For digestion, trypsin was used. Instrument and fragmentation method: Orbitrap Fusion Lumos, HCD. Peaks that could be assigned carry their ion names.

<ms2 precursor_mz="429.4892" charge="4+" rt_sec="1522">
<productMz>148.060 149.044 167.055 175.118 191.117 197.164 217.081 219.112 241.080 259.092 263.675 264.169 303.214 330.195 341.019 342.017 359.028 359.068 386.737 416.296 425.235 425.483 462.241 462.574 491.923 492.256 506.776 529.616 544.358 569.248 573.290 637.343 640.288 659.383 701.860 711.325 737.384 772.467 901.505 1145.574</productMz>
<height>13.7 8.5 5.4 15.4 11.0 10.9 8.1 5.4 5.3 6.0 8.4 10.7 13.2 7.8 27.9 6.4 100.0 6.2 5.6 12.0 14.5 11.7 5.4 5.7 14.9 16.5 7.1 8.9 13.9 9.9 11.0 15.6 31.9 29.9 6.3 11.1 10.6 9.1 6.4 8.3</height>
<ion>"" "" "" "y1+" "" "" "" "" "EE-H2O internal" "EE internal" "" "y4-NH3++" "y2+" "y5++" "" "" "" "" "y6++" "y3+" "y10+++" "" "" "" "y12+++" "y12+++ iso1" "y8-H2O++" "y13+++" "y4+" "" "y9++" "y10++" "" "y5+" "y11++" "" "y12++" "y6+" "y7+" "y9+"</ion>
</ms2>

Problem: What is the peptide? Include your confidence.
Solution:
1) KIAEKDEEIDQLKR (0.99)